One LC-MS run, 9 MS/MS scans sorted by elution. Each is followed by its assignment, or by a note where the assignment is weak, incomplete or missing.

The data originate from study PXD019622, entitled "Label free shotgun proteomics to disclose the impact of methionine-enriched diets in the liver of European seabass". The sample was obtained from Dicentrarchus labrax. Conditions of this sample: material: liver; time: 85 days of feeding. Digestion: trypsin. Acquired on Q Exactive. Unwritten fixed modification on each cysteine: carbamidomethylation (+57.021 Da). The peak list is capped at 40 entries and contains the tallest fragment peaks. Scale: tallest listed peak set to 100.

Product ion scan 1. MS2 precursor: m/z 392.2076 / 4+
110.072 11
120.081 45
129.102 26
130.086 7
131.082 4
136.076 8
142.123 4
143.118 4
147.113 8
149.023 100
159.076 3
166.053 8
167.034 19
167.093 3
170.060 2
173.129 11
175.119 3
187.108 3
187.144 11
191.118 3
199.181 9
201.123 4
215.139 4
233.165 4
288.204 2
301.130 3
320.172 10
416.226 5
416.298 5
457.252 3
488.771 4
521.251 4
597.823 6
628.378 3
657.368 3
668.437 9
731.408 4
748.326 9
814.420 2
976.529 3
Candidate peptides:
  RYPASAEYPDLRK (confidence 90%)
Theoretical neutral mass: 1564.7998 Da
Assignments:
ion	m/z
y1-H2O	129.10
b2	320.17
y1	147.11
imm(Y)	136.08
y1-NH3	130.09
y3	416.30
y5	628.38

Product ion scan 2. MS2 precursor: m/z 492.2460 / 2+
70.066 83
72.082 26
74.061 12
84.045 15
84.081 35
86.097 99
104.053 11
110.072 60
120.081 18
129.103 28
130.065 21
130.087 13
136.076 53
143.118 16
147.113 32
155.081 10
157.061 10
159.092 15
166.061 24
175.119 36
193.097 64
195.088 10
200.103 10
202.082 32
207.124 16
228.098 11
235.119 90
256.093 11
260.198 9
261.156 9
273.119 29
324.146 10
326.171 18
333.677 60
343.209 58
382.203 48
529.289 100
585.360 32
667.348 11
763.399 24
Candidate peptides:
  GYPHWPAR (confidence 85%)
  something else (confidence 15%)
Theoretical neutral mass: 982.4773 Da
Assignments:
ion	m/z
y4	529.29
internal-PH	235.12
imm(P)	70.07
a2	193.10
y5++	333.68
imm(H)	110.07
y3	343.21
imm(Y)	136.08
y6++	382.20
y1	175.12
y6	763.40
internal-PH-CO	207.12
imm(W)	159.09
internal-HW	324.15

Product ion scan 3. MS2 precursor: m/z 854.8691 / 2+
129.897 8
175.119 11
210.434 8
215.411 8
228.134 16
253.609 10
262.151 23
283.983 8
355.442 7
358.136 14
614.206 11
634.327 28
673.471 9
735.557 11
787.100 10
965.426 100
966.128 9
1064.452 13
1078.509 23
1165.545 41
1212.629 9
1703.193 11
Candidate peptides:
  AGNDGESIGNCPFSQR (confidence 90%)
Theoretical neutral mass: 1707.7271 Da
Assignments:
ion	m/z
y8	965.43
y10	1165.55
y5	634.33
y9	1078.51
b4	358.14
y1	175.12
b7-NH3	614.21

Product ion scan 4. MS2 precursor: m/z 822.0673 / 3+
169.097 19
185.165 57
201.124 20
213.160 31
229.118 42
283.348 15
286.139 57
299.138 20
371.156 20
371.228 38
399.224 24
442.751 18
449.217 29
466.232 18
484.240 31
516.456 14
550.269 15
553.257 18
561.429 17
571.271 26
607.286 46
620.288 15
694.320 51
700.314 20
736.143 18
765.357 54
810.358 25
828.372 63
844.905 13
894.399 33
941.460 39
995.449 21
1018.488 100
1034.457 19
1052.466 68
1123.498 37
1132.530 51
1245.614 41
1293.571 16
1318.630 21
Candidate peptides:
  VIPASDLSEQISTAGTEASGTGNMK (confidence 90%)
Theoretical neutral mass: 2463.1799 Da
Assignments:
ion	m/z
y11	1052.47
a2	185.17
y8	765.36
y7	694.32
y6	607.29
y19++	941.46
y12	1123.50
y9	894.40
b2	213.16
internal-PASDL	484.24
y4	449.22
internal-PASDLS	571.27
y10	995.45
internal-PASD	371.16
internal-LS	201.12
internal-PA	169.10
y11-H2O	1034.46
y12-H2O++	553.26
y14-H2O	1293.57
y5	550.27
Another precursor seems to contribute: VEGIINPTNAEMDLK, 2+, precursor 822.42. Ions: b2 229.12, b3 286.14, b4 399.22, y9 1018.49, y10 1132.53, y11 1245.61

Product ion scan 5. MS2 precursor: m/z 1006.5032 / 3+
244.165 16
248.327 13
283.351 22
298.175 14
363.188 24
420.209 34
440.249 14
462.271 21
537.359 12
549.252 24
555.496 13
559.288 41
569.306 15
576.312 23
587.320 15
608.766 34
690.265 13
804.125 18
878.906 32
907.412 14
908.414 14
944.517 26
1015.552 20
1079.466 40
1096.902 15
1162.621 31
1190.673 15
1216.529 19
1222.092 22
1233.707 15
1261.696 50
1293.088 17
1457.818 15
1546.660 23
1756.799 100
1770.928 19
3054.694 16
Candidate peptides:
  KIGYNPATVAFVPISGWHGDNMLEGSEK (confidence 75%)
  KIGYNPATVAFVPISGWHGDNMLEASDK (confidence 15%)
Assignments for the first candidate:
ion	m/z
y16	1756.80
b12	1261.70
b5-NH3	559.29
y10	1079.47
y4	420.21
y11++	608.77
y16++	878.91
b11	1162.62
b9	944.52
y3	363.19
y5	549.25
y14	1546.66
b5	576.31
b4	462.27
b10	1015.55
y11	1216.53
a12	1233.71
internal-PATVAF	587.32
y8 iso1	908.41
y8	907.41
internal-PIS	298.18
internal-PATVA	440.25

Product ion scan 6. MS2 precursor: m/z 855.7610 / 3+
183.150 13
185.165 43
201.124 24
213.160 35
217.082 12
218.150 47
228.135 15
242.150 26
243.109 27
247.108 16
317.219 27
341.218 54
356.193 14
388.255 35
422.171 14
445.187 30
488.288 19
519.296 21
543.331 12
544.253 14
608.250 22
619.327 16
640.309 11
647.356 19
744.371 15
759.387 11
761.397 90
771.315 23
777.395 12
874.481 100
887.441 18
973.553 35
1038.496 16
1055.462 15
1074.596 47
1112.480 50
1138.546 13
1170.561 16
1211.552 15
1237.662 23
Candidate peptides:
  VLQFMGTSTFSEYTVINQMAVAK (confidence 99%)
Theoretical neutral mass: 2564.2655 Da
Assignments:
ion	m/z
y8	874.48
y7	761.40
b3	341.22
y10	1074.60
y2	218.15
a2	185.17
b2	213.16
y9	973.55
y4	388.26
internal-NQMA	445.19
y3	317.22
internal-NQ	243.11
internal-LQ	242.15
y2-NH3	201.12
y11	1237.66
y5	519.30
b4	488.29
y6	647.36
b5	619.33
y7-NH3	744.37
internal-IN	228.14
internal-INQ	356.19
b7	777.40
internal-SE	217.08
b7-H2O	759.39

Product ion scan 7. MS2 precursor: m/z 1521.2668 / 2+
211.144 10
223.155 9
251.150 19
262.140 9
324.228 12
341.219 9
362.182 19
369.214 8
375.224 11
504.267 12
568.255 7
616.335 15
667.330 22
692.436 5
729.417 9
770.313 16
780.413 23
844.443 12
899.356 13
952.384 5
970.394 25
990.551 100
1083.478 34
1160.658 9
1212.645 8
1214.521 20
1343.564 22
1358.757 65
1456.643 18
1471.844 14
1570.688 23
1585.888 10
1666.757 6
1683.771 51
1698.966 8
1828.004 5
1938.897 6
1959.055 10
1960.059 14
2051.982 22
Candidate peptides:
  HLEGMSEEAIMELNLPTGIPIVYELDK (confidence 90%)
Theoretical neutral mass: 3040.5137 Da
Assignments:
ion	m/z
y5	667.33
b3-H2O	362.18
b2	251.15
y4	504.27
y3	375.22
a2	223.16
y2	262.14
y13++	729.42
b5	568.26

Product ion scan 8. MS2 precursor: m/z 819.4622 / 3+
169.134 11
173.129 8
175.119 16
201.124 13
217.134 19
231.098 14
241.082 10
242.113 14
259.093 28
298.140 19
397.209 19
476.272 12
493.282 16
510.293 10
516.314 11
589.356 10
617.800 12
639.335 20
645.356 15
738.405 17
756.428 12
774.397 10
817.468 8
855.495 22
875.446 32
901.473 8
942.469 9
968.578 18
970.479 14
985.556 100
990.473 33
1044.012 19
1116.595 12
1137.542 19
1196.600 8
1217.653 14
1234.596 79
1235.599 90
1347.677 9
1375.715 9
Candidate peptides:
  LSTNIQVVLLSATMPAEVLEVTK (confidence 99%)
Theoretical neutral mass: 2455.3608 Da
Assignments:
ion	m/z
y9	985.56
b8	855.50
internal-PAEVLE	639.34
internal-PAE	298.14
internal-PAEV	397.21
b9	968.58
y9++	493.28
y11	1217.65
b2	201.12
y10	1116.60
y4	476.27
b7	756.43
y5	589.36
internal-PAEVL	510.29
y13	1375.72
y7	817.47
a2	173.13

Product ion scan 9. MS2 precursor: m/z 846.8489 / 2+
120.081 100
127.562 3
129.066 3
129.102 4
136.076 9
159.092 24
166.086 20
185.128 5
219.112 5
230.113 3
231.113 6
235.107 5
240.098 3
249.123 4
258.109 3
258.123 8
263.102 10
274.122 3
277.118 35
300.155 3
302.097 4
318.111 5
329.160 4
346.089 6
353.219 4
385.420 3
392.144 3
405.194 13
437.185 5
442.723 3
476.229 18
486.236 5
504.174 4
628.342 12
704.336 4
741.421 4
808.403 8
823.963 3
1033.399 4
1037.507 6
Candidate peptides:
  FAWAIDMADDDFEF (confidence 80%)
  something else (confidence 20%)
Assignments:
ion	m/z
imm(F)	120.08
y2-H2O	277.12
imm(W)	159.09
y1	166.09
b4	476.23
b3	405.19
internal-DF	263.10
internal-AW	258.12
internal-DDD	346.09
b2	219.11
internal-DMA	318.11
internal-DF-CO	235.11
internal-WAID	486.24
internal-AI	185.13
internal-ADD	302.10
b6	704.34
internal-AWA	329.16
internal-DFE	392.14
internal-AID	300.16